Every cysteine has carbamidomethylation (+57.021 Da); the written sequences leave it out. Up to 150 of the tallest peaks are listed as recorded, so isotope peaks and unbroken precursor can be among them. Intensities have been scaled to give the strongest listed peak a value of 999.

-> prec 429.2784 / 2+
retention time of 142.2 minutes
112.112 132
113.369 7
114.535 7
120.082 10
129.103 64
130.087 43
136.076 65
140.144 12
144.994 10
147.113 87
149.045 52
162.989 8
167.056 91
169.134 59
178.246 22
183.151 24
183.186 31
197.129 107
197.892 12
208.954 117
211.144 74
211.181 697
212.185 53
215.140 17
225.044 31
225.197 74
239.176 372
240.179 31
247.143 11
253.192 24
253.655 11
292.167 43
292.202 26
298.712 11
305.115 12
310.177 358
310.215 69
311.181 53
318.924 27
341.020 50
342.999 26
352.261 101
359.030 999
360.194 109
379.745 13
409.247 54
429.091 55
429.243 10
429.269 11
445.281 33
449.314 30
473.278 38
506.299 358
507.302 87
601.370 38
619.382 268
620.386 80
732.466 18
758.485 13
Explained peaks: 147.113 is y1, 310.177 is y2, 409.247 is y3, 506.299 is y4, 253.655 is y4^2+, 619.382 is y5, 732.466 is y6, 239.176 is b2, 352.261 is b3, 449.314 is b4, 129.103 is y1-H2O, 130.087 is y1-NH3, 292.167 is y2-H2O, 211.181 is a2, 169.134 is internal PV-CO, 183.151 is internal LP-CO, 197.129 is internal PV, 211.144 is internal LP, 310.215 is internal LPV, 360.194 is internal PVY, 473.278 is internal LPVY, 136.076 is immonium Y, 212.185 is a2 13C, 240.179 is b2 13C, 311.181 is y2 13C, 507.302 is y4 13C, 620.386 is y5 13C
Ranked matches:
  [Delta:H(2)C(2)]-VLLPVYK (fair, 80%)

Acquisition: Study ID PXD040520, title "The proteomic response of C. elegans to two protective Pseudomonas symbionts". The sample originates from Caenorhabditis elegans. The sample: material: whole body; genotype: wild type; treatment: Pseudomonas lurida MYb11; time: 12 h post L4 (young adult); medium: peptone-free medium plates. Peptides were produced with trypsin as the protease. Mass spectrometer: Orbitrap Fusion Lumos. Fragmentation method: HCD.